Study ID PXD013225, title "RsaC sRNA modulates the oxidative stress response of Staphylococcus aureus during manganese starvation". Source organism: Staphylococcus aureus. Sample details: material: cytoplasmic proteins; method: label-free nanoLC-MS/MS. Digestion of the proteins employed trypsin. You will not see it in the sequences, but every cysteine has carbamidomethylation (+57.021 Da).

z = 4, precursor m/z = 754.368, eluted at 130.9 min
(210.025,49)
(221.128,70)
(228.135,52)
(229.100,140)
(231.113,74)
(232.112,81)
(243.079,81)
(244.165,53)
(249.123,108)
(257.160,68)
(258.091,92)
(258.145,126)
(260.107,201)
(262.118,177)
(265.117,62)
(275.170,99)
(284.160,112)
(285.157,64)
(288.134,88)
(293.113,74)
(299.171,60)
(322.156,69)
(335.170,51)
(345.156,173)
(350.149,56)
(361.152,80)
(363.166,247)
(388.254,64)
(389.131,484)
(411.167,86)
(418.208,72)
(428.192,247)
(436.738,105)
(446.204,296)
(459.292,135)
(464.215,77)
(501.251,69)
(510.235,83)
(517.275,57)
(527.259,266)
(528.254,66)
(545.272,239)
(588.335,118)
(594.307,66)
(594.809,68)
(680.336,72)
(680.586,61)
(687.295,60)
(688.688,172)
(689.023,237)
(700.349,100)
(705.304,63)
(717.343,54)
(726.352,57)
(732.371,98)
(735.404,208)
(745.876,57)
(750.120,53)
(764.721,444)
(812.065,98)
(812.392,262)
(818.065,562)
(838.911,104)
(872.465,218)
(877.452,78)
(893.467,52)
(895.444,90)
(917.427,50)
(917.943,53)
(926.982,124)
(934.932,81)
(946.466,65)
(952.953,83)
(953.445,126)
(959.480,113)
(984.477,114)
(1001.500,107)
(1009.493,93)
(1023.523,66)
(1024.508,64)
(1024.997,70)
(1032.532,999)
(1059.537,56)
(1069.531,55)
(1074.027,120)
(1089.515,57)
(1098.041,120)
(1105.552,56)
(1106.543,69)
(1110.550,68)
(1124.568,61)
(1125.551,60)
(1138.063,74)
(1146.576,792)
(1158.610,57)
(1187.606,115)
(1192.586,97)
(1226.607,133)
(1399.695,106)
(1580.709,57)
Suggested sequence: GGFTTVCPMPNTRPVPDSVEHFEALQK (0.99)
Cleavages seen: 17 of 26; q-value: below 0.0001; Protein's organism: Staphylococcus aureus; Precursor neutral mass: 3013.443 Da; Residues the ladder does not order: G1-F3, P10-N11, T12-V15, P16-D17, S18-V19, Q26-K27
What each peak is: 221.13 = FT-CO internal; 229.10 = PM internal; 231.11 = FT-H2O internal; 232.11 = VC-CO internal; 249.12 = FT internal; 257.16 = y2-H2O; 258.09 = CP internal; 258.15 = y2-NH3; 260.11 = VC internal; 262.12 = b3; 275.17 = y2; 335.17 = a4; 345.16 = b4-H2O; 361.15 = TVC internal; 363.17 = b4; 388.25 = y3; 389.13 = CPM internal; 436.74 = y7^2+; 446.20 = b5-H2O; 459.29 = y4; 464.22 = b5; 501.25 = y8^2+; 545.27 = b6-H2O; 588.34 = y5; 594.31 = y10^2+; 594.81 = y10^2+ isotope; 688.69 = y18^3+; 689.02 = y18^3+ isotope; 700.35 = y12^2+; 705.30 = b7-H2O; 732.37 = y19^3+; 735.40 = y6; 750.12 = precursor-NH3^4+; 764.72 = y20^3+; 818.07 = y21^3+; 872.47 = y7; 926.98 = y16^2+; 984.48 = y8-NH3; 1001.50 = y8; 1023.52 = y18-H2O^2+; 1032.53 = y18^2+; 1098.04 = y19^2+; 1138.06 = y20-NH3^2+; 1146.58 = y20^2+; 1187.61 = y10; 1226.61 = y21^2+; 1399.70 = y12